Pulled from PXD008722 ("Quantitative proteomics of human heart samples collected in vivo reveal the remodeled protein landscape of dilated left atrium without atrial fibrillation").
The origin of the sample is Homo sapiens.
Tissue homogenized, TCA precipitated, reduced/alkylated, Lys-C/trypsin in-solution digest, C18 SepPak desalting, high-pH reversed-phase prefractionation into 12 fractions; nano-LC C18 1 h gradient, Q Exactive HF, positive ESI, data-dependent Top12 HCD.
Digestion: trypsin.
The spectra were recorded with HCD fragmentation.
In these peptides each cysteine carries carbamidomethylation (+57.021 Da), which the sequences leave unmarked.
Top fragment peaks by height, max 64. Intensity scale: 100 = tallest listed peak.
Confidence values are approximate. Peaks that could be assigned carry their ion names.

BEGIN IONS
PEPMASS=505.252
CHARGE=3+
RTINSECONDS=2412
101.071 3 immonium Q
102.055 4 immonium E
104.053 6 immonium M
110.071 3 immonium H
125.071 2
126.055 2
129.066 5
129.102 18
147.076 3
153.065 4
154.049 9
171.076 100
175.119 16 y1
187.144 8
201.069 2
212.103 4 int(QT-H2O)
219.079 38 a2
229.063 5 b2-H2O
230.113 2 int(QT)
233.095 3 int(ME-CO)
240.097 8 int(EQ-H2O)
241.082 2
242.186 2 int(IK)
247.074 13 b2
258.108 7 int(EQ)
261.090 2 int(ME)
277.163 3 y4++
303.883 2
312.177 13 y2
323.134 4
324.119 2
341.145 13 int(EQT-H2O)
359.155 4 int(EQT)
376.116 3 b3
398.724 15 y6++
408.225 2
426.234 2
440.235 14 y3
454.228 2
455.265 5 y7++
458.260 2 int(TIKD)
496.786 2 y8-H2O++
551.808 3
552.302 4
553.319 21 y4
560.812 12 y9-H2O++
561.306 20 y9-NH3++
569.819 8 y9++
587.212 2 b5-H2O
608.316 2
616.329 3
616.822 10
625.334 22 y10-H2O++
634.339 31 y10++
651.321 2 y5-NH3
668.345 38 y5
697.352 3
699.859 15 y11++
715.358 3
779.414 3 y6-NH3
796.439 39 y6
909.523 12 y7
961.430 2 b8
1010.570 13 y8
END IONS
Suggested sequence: N[Deamidated]MEQTIKDLQHR (high)
PTMs: deamidation on N1
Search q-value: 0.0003
Order taken from the database: none